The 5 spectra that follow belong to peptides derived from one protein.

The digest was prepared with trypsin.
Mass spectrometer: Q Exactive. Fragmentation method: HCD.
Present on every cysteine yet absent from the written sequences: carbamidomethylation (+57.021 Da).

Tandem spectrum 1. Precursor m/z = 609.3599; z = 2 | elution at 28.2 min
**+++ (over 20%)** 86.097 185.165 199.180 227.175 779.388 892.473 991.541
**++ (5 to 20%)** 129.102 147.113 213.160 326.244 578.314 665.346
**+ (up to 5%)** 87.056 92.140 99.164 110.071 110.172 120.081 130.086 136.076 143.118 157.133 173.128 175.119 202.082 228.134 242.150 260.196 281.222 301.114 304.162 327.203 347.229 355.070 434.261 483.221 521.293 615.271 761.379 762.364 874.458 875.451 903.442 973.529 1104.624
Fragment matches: y1 +K at 147.113; y2 +L at 260.196; y3 +S at 347.229; y4 +S at 434.261; y5 +S at 521.293; y6 +G at 578.314; y7 +S at 665.346; y8 +N at 779.388; y9 +I at 892.473; y10 +V at 991.541; y11 +L at 1104.624; b2 +IL at 227.175; b3 +V at 326.244; y1-H2O at 129.102; y1-NH3 at 130.086; y8-H2O at 761.379; y8-NH3 at 762.364; y9-H2O at 874.458; y9-NH3 at 875.451; y10-H2O at 973.529; a2 at 199.180; int. LV-CO at 185.165; int. NS at 202.082; int. LV at 213.160; int. IN at 228.134; int. VIN at 327.203; imm(L/I) at 86.097; imm(N) at 87.056
Candidate: ILVINSGSSSLK, probability 0.99

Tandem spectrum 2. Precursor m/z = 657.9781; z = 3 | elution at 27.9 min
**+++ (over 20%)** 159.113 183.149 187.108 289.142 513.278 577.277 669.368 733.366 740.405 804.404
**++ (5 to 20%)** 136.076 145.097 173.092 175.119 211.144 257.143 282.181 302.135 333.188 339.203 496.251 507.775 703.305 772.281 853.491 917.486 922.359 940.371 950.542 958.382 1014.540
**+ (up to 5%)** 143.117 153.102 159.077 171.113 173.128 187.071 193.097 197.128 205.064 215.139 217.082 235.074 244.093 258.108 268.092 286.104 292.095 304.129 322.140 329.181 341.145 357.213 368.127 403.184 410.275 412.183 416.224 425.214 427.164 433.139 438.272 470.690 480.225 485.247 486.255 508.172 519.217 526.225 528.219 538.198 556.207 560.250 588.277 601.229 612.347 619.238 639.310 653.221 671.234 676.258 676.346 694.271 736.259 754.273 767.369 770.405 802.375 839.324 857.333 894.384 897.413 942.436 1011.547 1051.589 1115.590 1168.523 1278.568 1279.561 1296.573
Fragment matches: y1 +R at 175.119; y3 +GT at 333.188; y4 +M(+15.99) at 480.225; y5 +P at 577.277; y5^2+ at 289.142; y6 +V at 676.346; y7 +G at 733.366; y8 +A at 804.404; y9 +L at 917.486; y10 +P at 1014.540; y10^2+ at 507.775; y11 +T at 1115.590; b2 +SV at 187.108; b3 +D at 302.135; b4 +T at 403.184; b7 +SM(+15.99)G at 694.271; b8 +Y at 857.333; b9 +T at 958.382; b11 +PL at 1168.523; b13 +AG at 1296.573; y4-CH4SO at 416.224; y5-CH4SO at 513.278; y5-NH3 at 560.250; y5-CH4SO^2+ at 257.143; y6-CH4SO at 612.347; y7-CH4SO at 669.368; y8-CH4SO at 740.405; y9-CH4SO at 853.491; y10-CH4SO at 950.542; y11-CH4SO at 1051.589; b6-H2O at 619.238; b7-H2O at 676.258; b8-H2O at 839.324; b9-CH4SO at 894.384; b9-H2O at 940.371; b13-H2O at 1278.568; a2 at 159.113; int. GT at 159.077; int. PL-CO at 183.149; int. VP at 197.128; int. M(+15.99)G at 205.064; int. PL at 211.144; int. DT at 217.082; int. SM(+15.99) at 235.074; int. PLA at 282.181; int. SM(+15.99)G at 292.095; int. GYT-H2O at 304.129; int. GYT at 322.140; int. PLAG at 339.203; int. M(+15.99)GY at 368.127; int. PLAGV at 438.272; imm(Y) at 136.076; b13-H2O 13C at 1279.561
Candidate: SVDTSM(+15.99)GYTPLAGVPM(+15.99)GTR, probability 0.99

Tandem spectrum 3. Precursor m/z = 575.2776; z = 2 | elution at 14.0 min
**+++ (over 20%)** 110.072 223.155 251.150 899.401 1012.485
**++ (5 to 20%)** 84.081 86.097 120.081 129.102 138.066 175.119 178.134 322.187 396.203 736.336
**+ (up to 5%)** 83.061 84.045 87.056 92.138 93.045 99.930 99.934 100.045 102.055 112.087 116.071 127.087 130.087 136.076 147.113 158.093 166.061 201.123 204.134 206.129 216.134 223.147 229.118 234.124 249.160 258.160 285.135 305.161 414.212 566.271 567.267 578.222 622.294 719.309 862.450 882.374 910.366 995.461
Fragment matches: y1 +R at 175.119; y2 +F at 322.187; y5 +GNE at 622.294; y6 +N at 736.336; y7 +Y at 899.401; y8 +I at 1012.485; b2 +HI at 251.150; b3 +Y at 414.212; y1-NH3 at 158.093; y2-NH3 at 305.161; y6-NH3 at 719.309; y7-NH3 at 882.374; y8-NH3 at 995.461; b3-H2O at 396.203; b5-H2O at 567.267; a2 at 223.155; parent-H2O^2+ at 566.271; imm(E-H2O) at 84.045; imm(L/I) at 86.097; imm(N) at 87.056; imm(E) at 102.055; imm(H) at 110.072; imm(R-NH3) at 112.087; imm(F) at 120.081; imm(Y) at 136.076
Candidate: HIYNGNEFR, probability 0.99

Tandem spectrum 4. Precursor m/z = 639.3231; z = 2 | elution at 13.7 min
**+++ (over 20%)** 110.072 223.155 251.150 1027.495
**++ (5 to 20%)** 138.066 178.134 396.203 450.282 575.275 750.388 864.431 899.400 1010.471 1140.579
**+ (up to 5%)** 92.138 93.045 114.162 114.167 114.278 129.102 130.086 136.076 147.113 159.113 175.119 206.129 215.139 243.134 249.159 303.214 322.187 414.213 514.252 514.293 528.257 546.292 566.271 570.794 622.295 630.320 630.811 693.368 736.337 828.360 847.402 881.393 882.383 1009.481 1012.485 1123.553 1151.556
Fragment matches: y1 +K at 147.113; y2 +R at 303.214; y3 +F at 450.282; y5 +NE at 693.368; y6 +G at 750.388; y7 +N at 864.431; y8 +Y at 1027.495; y8^2+ at 514.252; y9 +I at 1140.579; y9^2+ at 570.794; b2 +HI at 251.150; b3 +Y at 414.213; b4 +N at 528.257; b7 +GNE at 828.360; b9^2+ +FR at 566.271; y1-H2O at 129.102; y1-NH3 at 130.086; y7-NH3 at 847.402; y8-H2O at 1009.481; y8-NH3 at 1010.471; y9-NH3 at 1123.553; b3-H2O at 396.203; a2 at 223.155; parent-H2O^2+ at 630.320; parent-NH3^2+ at 630.811; imm(H) at 110.072; imm(Y) at 136.076
Candidate: HIYNGNEFRK, probability 0.99

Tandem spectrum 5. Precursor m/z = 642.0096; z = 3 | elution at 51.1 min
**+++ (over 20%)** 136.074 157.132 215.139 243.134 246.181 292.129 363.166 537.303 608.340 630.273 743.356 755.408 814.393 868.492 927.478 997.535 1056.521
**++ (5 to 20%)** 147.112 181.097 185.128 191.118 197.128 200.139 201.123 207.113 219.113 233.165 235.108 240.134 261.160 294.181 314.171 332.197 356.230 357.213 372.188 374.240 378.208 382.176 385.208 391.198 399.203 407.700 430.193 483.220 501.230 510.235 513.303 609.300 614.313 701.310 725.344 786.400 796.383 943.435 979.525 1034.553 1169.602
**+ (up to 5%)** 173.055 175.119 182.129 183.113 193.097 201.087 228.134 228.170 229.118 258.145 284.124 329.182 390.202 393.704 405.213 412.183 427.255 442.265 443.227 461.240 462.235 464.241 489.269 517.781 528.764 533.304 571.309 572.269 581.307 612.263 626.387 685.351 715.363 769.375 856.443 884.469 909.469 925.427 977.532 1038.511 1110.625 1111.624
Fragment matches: y1 +K at 147.112; y2 +V at 246.181; y3 +Q at 374.240; y4 +Y at 537.303; y5 +A at 608.340; y6 +F at 755.408; y6^2+ at 378.208; y7 +I at 868.492; y8 +E at 997.535; y9 +L at 1110.625; b2 +GD at 173.055; b4 +EK at 430.193; b5 +A at 501.230; b6 +E at 630.273; b7 +L at 743.356; b8 +A at 814.393; b8^2+ at 407.700; b9 +L at 927.478; b9^2+ at 464.241; b10 +E at 1056.521; b10^2+ at 528.764; b11 +I at 1169.602; y2-H2O at 228.170; y3-H2O at 356.230; y3-NH3 at 357.213; y8-H2O at 979.525; b4-H2O at 412.183; b5-H2O at 483.220; b6-H2O at 612.263; b7-H2O at 725.344; b8-H2O at 796.383; b9-H2O at 909.469; b10-H2O at 1038.511; b13-H2O^2+ at 685.351; a7 at 715.363; a8 at 786.400; int. LA-CO at 157.132; int. LA at 185.128; int. FA-CO at 191.118; int. KA at 200.139; int. AE at 201.087; int. AY-CO at 207.113; int. EL-CO at 215.139; int. FA at 219.113; int. QV at 228.134; int. IF-CO at 233.165; int. AY at 235.108; int. EK-H2O at 240.134; int. EL at 243.134; int. EK at 258.145; int. IF at 261.160; int. YQ at 292.129; int. AEL at 314.171; int. EKA at 329.182; int. IFA at 332.197; int. AYQ at 363.166; int. EIF-H2O at 372.188; int. FAY at 382.176; int. AELA at 385.208; int. EIF at 390.202; int. YQV at 391.198; int. ELAL at 427.255; int. KAEL at 442.265; int. EIFA at 461.240; int. AYQV at 462.235; int. FAYQ at 510.235; imm(Y) at 136.074; y9 13C at 1111.624
Candidate: GDEKAELALEIFAYQVK, probability 0.99

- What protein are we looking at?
  Acetate kinase (ackA, L7VPA4, Thermoclostridium stercorarium).

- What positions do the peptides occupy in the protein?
  ILVINSGSSSLK (3-14), HIYNGNEFR (43-51), HIYNGNEFRK (43-52), SVDTSMGYTPLAGVPMGTR (222-240), GDEKAELALEIFAYQVK (293-309).

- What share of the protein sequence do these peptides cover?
  They cover 15% of the protein, 58 of its 398 residues.